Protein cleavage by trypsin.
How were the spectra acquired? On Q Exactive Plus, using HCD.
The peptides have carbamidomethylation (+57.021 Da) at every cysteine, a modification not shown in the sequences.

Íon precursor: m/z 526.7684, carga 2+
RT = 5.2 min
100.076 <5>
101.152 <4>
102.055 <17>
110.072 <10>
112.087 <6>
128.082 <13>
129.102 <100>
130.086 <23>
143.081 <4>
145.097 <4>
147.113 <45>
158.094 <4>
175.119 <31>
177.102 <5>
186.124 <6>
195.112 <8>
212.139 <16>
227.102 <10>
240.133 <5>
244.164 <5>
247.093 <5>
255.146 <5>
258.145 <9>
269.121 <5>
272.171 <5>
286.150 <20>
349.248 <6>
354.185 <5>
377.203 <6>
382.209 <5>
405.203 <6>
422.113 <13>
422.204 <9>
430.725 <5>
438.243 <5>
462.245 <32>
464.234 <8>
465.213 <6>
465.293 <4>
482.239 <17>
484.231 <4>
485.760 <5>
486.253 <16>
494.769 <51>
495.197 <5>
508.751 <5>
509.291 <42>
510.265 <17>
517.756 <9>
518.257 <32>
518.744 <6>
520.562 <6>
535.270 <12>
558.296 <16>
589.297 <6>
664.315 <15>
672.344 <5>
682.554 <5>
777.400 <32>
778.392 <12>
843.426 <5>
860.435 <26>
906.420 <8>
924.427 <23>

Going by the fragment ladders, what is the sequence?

Precursor at m/z 526.7684 and 2+, hence neutral mass 1051.522 Da.

The y ions, taken from the C-terminus, build up from water plus a proton (19.018):
y1 147.113: +128.095 = K
y3 377.203: +230.090 = a mass that would fit E + T, or M + V
y4 464.234: +87.031 = S
y5 535.270: +71.036 = A
y6 664.315: +129.045 = E
y7 777.400: +113.085 = L/I
y8 924.427: +147.027 = M(+15.99)
Delta (MH+ - last y): 128.10 = K

b series, reading in from the N-terminus, initial value a proton (1.007):
b? 518.257: +517.250 = an open gap
b? 589.297: +71.040 = A
b? 906.420: +317.123 = a mass that would fit M + W
End of the b ladder to MH+ - H2O: 128.10 = K

Reading, N- to C-terminus: KM[Oxidation]LEAS(230.090 Da)K (unresolved stretches are given as masses). Read L as L or I.

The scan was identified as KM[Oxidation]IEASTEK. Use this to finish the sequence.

230.090 Da is TE, whose residues add up to 230.090.
Total: 1051.522 Da calculated, 1051.522 Da from the precursor.

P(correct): 0.99
Explained peaks:
- 129.102: y1-H2O+
- 494.769: prec-CH4SO++
- 147.113: y1+
- 777.400: y7+
- 518.257: b4+
- 860.435: y8-CH4SO+
- 130.086: y1-NH3+
- 924.427: y8+
- 286.150: b5-H2O++
- 102.055: imm. E
- 212.139: b2-CH4SO+
- 664.315: y6+
- 535.270: y5+
- 517.756: prec-H2O++
- 258.145: y2-H2O+
- 464.234: y4+
- 906.420: b8+
- 377.203: y3+
- 589.297: b5+